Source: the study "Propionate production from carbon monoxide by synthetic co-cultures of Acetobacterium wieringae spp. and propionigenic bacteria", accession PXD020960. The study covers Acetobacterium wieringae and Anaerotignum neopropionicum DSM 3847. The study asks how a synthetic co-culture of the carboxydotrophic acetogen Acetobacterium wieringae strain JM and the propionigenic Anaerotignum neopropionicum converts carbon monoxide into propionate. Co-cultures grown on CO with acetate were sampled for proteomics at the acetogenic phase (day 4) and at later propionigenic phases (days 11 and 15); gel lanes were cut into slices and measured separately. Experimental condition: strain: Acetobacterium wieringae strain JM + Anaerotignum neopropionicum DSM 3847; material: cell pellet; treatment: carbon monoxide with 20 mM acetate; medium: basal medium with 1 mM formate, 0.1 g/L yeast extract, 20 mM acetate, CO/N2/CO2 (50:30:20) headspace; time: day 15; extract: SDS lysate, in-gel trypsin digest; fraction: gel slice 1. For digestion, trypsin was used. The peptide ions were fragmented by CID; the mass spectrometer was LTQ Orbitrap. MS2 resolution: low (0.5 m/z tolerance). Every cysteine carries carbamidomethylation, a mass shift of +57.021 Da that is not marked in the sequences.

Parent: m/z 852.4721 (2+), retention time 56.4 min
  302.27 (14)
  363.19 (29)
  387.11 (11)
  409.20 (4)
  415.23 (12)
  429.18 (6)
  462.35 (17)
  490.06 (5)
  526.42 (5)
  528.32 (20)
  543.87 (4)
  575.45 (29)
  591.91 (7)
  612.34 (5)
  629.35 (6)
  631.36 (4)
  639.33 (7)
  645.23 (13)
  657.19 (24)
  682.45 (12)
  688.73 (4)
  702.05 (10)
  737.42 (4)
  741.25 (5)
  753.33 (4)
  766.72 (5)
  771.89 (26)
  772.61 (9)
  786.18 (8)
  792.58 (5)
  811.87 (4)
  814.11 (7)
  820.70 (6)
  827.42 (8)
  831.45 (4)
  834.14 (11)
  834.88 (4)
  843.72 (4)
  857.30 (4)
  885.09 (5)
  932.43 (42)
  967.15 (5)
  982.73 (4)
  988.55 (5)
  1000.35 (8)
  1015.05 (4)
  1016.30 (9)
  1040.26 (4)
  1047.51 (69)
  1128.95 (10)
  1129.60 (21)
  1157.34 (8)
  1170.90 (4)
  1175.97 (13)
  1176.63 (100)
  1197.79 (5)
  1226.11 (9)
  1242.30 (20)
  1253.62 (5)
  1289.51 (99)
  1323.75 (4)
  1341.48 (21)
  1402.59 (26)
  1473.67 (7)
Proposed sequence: MVAILEDPFILVTDK
Confidence: 99%
Modifications: none; Monoisotopic mass: 1702.9215 Da; Precursor mass error: +4.8 ppm; Cleavages seen: 10 of 14; Protein: Chaperonin GroEL (groL, A0A136WF42); Position in protein: 209-223; Protein's organism: Anaerotignum neopropionicum; Measured neutral mass: 1702.930 Da
What each peak is: 363.19 y3; 462.35 y4; 575.45 y5; 932.43 y8; 1047.51 y9; 1176.63 y10; 1289.51 y11; 645.23 y11²⁺; 1402.59 y12; 702.05 y12²⁺; 1473.67 y13; 737.42 y13²⁺; 302.27 b3; 415.23 b4; 528.32 b5; 657.19 b6; 1016.30 b9; 1129.60 b10; 1341.48 b12; 639.33 b6-H2O; 1323.75 b12-H2O; 387.11 a4; 629.35 a6; 988.55 a9